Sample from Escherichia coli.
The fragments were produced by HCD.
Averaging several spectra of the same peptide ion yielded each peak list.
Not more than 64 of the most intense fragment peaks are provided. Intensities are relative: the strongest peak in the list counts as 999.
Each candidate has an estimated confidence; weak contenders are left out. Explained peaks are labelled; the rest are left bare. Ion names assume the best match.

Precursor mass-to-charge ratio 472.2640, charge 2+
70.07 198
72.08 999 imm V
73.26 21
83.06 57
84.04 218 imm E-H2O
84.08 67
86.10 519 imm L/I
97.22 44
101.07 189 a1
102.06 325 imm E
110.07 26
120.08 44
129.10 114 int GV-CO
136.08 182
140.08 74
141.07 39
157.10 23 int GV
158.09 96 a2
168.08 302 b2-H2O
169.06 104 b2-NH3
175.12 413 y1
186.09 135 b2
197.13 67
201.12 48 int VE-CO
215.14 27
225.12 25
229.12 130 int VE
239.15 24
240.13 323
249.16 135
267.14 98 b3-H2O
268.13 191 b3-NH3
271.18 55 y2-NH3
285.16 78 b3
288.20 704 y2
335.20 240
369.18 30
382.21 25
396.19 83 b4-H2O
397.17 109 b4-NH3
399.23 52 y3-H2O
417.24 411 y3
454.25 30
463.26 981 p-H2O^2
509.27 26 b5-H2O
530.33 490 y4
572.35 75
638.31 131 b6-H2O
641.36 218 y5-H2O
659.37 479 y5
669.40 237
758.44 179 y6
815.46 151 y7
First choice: QGVELEIR (99%)
Formula: C40H70N12O14
Calculated mass: 942.5134 Da
Explained intensity: 80%
Bonds covered: 7 of 7
Source protein: Outer membrane lipoprotein SlyB (slyB, P0A905)
Stretches of unproven order: none